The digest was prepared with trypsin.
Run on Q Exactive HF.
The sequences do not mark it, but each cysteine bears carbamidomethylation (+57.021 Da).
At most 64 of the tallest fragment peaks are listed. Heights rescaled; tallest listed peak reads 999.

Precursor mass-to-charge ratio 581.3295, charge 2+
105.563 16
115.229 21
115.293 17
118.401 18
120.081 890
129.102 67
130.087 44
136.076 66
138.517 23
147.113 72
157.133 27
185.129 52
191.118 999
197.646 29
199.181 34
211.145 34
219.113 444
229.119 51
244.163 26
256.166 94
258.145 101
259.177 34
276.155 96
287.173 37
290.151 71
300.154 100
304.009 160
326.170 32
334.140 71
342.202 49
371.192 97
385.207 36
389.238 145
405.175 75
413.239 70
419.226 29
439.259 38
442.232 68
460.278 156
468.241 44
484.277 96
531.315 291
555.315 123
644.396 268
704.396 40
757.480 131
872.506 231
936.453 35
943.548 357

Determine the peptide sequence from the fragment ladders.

The precursor at m/z 581.3295 with charge 2+ has a neutral mass of 1160.644 Da.

y ladder from the C-terminus, baseline water + proton = 19.018:
y1 147.113: +128.095 = K
y2 276.155: +129.042 = E
y3 389.238: +113.083 = L/I
y4 460.278: +71.040 = A
y5 531.315: +71.037 = A
y6 644.396: +113.081 = L/I
y7 757.480: +113.084 = L/I
y8 872.506: +115.026 = D
y9 943.548: +71.042 = A
The last y ion falls 218.10 short of MH+, which corresponds to perhaps A + F (order unknown)

We read the b series from the N-terminus, starting from a proton (1.007):
b2 219.113: +218.106 = perhaps A + F (order unknown)
b3 290.151: +71.038 = A
b4 405.175: +115.024 = D

Partial sequence: {218.106}ADLLAALEK. I and L are not distinguished.

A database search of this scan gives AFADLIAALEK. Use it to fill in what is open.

AF weighs 218.106, for the gap of 218.106.
The peptide's calculated mass is 1160.644 Da.

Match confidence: confident
Annotated peaks:
m/z 120.081: Imm-F
m/z 129.102: y1-H2O
m/z 130.087: y1-NH3
m/z 147.113: y1
m/z 157.133: internal IA-CO
m/z 185.129: internal IA
m/z 191.118: a2
m/z 219.113: b2
m/z 229.119: internal DL
m/z 256.166: internal IAA
m/z 258.145: y2-H2O
m/z 276.155: y2
m/z 290.151: b3
m/z 300.154: internal ADL
m/z 334.140: internal FAD
m/z 342.202: internal DLI
m/z 385.207: internal AALE
m/z 389.238: y3
m/z 405.175: b4
m/z 413.239: internal ADLI
m/z 460.278: y4
m/z 531.315: y5
m/z 644.396: y6
m/z 757.480: y7
m/z 872.506: y8
m/z 943.548: y9